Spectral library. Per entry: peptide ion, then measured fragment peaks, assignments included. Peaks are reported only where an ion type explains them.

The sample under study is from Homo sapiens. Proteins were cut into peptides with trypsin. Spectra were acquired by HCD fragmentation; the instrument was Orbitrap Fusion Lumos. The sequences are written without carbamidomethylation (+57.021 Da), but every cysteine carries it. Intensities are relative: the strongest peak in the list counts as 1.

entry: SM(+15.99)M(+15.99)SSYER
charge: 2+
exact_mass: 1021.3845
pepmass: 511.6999
mass: [235.076, 724.327, 641.291, 788.326, 171.077, 175.119, 554.261, 304.163, 318.112, 467.229, 623.284, 102.056, 382.113, 217.065, 112.087, 479.701, 770.313]
rel_int: [1.000, 0.939, 0.841, 0.795, 0.714, 0.624, 0.328, 0.160, 0.158, 0.152, 0.087, 0.085, 0.081, 0.048, 0.046, 0.046, 0.044]
ann: ["b2", "y6-CH4SO", "y5", "y6", "b2-CH4SO", "y1", "y4", "y2", "b3-CH4SO", "y3", "y5-H2O", "immonium E", "b3", "b2-H2O", "immonium R-NH3", "precursor-CH4SO(2+)", "y6-H2O"]
Probability correct: 0.99

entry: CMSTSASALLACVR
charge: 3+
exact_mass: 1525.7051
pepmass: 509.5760
mass: [505.255, 618.339, 434.218, 175.119, 731.423, 133.043, 199.180, 292.078, 157.134, 707.248, 257.161, 274.187, 232.075, 264.084, 417.191, 379.111, 185.128, 232.111, 802.462, 227.175, 345.160, 778.285, 361.100, 488.228, 159.076, 158.092, 549.179, 131.082, 141.066, 462.146, 260.106, 796.293, 620.217, 567.190, 889.486, 601.315, 725.256, 638.229, 104.053, 331.144, 254.149, 272.160]
rel_int: [1.000, 0.760, 0.290, 0.235, 0.182, 0.124, 0.117, 0.093, 0.090, 0.084, 0.082, 0.077, 0.077, 0.072, 0.069, 0.061, 0.058, 0.053, 0.050, 0.047, 0.046, 0.045, 0.042, 0.040, 0.038, 0.038, 0.037, 0.036, 0.034, 0.033, 0.032, 0.032, 0.029, 0.029, 0.028, 0.024, 0.023, 0.023, 0.023, 0.019, 0.019, 0.019]
ann: ["y4", "y5", "y3", "y1", "y6", "a1", "int LL-CO", "b2", "int AL-CO", "b7-H2O", "y2-NH3", "y2", "int AC", "a2", "y3-NH3", "b3", "int AL", "int CV-CO", "y7", "int LL", "int LAC", "b8-H2O", "b3-H2O", "y4-NH3", "int SA", "y1-NH3", "b5-H2O", "int SA-CO", "int SA-H2O", "b4-H2O", "int CV", "b8", "b6-H2O", "b5", "y8", "y5-NH3", "b7", "b6", "immonium M", "int ACV", "int SAL-H2O", "int SAL"]
Probability correct: 0.99

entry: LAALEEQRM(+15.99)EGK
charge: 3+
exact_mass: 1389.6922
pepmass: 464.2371
mass: [129.103, 157.134, 185.129, 102.055, 147.113, 204.135, 101.072, 603.792, 130.087, 639.315, 571.795, 607.314, 256.168, 186.124, 187.108, 568.274, 511.732, 1022.453, 101.108, 536.276]
rel_int: [1.000, 0.745, 0.421, 0.276, 0.257, 0.228, 0.212, 0.169, 0.165, 0.135, 0.108, 0.086, 0.069, 0.066, 0.058, 0.058, 0.054, 0.049, 0.049, 0.046]
ann: ["y1-H2O", "a2", "b2", "immonium E", "y1", "y2", "immonium Q", "y10(2+)", "y1-NH3", "y11(2+)", "y10-CH4SO(2+)", "y11-CH4SO(2+)", "b3", "y2-H2O", "y2-NH3", "y9(2+)", "y8(2+)", "y8", "immonium K", "y9-CH4SO(2+)"]
Probability correct: 0.99